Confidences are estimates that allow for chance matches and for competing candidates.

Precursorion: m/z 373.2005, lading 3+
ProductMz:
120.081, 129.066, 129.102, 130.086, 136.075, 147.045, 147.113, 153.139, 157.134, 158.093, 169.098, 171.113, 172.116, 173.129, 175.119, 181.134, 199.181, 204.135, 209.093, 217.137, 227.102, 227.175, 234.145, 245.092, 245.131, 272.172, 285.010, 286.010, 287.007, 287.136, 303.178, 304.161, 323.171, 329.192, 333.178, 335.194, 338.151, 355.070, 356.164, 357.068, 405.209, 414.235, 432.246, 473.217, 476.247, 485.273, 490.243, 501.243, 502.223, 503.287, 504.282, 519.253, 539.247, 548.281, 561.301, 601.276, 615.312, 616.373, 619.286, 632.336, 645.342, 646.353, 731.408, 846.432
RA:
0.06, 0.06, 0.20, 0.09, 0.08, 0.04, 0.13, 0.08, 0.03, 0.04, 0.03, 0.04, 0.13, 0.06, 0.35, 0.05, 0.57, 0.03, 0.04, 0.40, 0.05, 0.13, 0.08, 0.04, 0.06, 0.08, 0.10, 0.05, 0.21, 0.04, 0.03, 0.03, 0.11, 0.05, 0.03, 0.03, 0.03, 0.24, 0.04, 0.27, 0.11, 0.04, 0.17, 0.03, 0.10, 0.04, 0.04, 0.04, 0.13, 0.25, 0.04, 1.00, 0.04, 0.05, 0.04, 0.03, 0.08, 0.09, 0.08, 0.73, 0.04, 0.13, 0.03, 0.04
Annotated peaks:
m/z 175.119: y1
m/z 304.161: y2
m/z 561.301: y4
m/z 731.408: y6
m/z 846.432: y7
m/z 158.093: y1-NH3
m/z 287.136: y2-NH3
Assignment: ATVDGLEKER, probable, 90%
PTMs: none
Elemental formula: C46H80N14O18
Precursor error: +1.9 ppm
Backbone bonds with an ion: 5 of 9
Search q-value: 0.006
From protein: Microtubule-associated protein RP/EB family member 1 (693103, A0A8R2HRI2)
Position in protein: 208-217
Measured neutral mass: 1116.580 Da

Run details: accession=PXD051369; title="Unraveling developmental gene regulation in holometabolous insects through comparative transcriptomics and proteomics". The material is from Bombyx mori. Sample details: material: whole animal; time: egg, freshly laid (white); stage: egg. The peptides result from digestion with trypsin. How were the spectra acquired? On Orbitrap Exploris 480, using HCD.